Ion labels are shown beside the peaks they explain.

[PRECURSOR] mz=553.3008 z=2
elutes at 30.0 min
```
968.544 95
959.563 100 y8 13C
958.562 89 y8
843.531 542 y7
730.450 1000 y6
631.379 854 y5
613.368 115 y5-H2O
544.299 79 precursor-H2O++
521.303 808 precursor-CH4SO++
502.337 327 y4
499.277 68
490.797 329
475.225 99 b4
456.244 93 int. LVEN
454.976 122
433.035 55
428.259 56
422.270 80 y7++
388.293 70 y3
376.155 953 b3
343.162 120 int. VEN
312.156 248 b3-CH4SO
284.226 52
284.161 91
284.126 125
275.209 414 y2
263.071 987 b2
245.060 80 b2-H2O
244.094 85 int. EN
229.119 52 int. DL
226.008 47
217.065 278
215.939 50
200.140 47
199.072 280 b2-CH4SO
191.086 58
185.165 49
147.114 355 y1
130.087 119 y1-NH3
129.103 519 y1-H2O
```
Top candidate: M[Oxidation]DLVENIKK
Confidence: 99%
Chemical formula: C47H84N12O16S | Backbone bonds with an ion: 8 of 8 | Measured neutral mass: 1104.587 Da | Order not shown by the fragments: none

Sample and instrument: Source organism: Homo sapiens. The protein sample was treated with trypsin for digestion. Fragmentation used: HCD.